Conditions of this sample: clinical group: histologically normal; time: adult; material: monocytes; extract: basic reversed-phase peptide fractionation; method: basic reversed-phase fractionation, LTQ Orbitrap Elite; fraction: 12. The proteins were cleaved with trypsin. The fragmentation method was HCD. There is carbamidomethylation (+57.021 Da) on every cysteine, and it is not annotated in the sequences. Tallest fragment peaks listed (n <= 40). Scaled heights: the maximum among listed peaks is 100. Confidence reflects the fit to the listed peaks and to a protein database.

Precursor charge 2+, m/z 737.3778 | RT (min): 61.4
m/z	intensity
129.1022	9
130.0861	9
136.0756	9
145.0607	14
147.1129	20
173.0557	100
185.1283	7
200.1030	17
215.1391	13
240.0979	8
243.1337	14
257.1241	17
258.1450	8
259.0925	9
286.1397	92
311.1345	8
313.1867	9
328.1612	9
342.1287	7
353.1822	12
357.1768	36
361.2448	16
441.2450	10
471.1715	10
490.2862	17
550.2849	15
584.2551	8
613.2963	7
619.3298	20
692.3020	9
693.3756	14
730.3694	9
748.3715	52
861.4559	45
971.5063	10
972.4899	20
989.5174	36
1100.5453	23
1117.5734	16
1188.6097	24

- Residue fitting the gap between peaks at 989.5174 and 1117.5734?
  For a gap of 128.0560, the match is glutamine (Q), with residue mass 128.0586.

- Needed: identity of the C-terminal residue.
  K, that is, lysine.

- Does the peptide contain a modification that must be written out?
  The answer is yes: carbamylation on the N-terminus.

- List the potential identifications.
  [Carbamyl]-ELAQQIEEETIK
Confidence in the match: confident
Also possible: -

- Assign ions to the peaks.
  173.0557 is b(1); 286.1397 is b(2); 748.3715 is y(6); 861.4559 is y(7); 989.5174 is y(8); 357.1768 is b(3); 1188.6097 is y(10); 1100.5453 is y(9)-NH3; 147.1129 is y(1); 972.4899 is y(8)-NH3; 619.3298 is y(5); 200.1030 is AQ internal; 257.1241 is QQ internal; 490.2862 is y(4); 361.2448 is y(3); 1117.5734 is y(9); 550.2849 is y(9)-H2O++; 145.0607 is a(1); 243.1337 is IE internal; 215.1391 is TI internal; 971.5063 is y(8)-H2O; 441.2450 is LAQQ internal; 129.1022 is y(1)-H2O; 313.1867 is LAQ internal; 259.0925 is EE internal; 328.1612 is AQQ internal; 130.0861 is y(1)-NH3; 258.1450 is a(2); 185.1283 is LA internal; 613.2963 is b(5)

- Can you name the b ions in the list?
  b1, b2, b3 and b5.

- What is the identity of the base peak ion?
  That's b(1) at m/z 173.0557, in other words the first residue (E), charge 1+.

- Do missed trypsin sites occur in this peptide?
  Zero.

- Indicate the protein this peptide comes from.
  Probable ATP-dependent RNA helicase DDX23 (DDX23, Q9BUQ8), residues 479 to 490.